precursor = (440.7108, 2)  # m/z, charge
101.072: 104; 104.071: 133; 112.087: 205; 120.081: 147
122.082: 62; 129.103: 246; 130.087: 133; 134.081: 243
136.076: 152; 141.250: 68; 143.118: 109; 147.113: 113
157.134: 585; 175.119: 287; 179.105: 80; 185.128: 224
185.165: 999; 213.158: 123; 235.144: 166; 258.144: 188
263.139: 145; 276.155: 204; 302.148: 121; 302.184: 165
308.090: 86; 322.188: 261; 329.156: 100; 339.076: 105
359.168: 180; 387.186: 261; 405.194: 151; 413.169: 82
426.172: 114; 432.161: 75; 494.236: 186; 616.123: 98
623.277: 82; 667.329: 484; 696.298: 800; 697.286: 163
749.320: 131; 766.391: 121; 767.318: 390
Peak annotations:
y1: 175.119
y2: 322.188
y3: 494.236
y5: 696.298
b2: 185.128
b4: 387.186
y6-H2O: 749.320
a2: 157.134
R-NH3 immonium: 112.087
F immonium: 120.081
Shortlist:
* LASDD(+57.02)FR, probability 0.90
Modifications: carbamidomethylation on D5
Chemical formula: C37H57N11O14
Monoisotopic mass: 879.4086 Da
Mass error: -1.8 ppm
Matched intensity: 35%
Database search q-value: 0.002
Order not shown by the fragments: L1-A2, S3-D4

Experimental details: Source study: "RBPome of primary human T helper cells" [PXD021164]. Organism: Homo sapiens. Conditions of this sample: material: CD4+ T helper cells (TH0 culture); treatment: no UV crosslinking; extract: oligo-dT RNA interactome capture eluate, RNase treated. Digested with trypsin. The instrument in this experiment was Q Exactive HF; ions were fragmented by HCD.